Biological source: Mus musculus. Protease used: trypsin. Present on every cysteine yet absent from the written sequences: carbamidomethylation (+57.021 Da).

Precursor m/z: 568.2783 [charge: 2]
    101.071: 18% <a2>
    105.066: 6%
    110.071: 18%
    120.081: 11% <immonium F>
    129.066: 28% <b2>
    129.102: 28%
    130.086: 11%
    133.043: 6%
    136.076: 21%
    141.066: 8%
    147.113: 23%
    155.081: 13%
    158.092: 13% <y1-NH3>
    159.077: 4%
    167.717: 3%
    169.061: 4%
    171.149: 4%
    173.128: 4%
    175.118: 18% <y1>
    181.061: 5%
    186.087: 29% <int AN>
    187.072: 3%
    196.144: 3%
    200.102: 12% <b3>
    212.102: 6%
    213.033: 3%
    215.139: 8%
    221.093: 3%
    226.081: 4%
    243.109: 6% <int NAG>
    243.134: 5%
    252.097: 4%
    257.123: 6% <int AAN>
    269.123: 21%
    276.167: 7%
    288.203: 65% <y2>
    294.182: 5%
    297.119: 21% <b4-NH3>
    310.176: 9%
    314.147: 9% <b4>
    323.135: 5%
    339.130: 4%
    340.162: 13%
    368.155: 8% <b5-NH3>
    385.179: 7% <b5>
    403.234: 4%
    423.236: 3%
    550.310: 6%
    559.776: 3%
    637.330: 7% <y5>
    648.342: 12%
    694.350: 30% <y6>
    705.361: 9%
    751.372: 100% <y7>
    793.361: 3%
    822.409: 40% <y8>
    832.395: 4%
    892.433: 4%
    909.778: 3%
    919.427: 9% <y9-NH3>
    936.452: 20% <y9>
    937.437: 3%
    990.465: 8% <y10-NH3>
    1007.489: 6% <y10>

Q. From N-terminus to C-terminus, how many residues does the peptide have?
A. Number of residues: 12.

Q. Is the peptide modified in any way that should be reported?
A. Modifications to report: none.

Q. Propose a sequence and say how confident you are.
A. {"GAANAGGSFDLR": 0.99}

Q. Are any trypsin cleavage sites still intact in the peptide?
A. Zero missed sites.

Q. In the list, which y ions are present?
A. y1, y2, y5, y6, y7, y8, y9 and y10.

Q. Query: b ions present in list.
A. b2, b3, b4 and b5.

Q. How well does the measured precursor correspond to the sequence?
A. +0.2 ppm, based on a calculated m/z of 568.2782.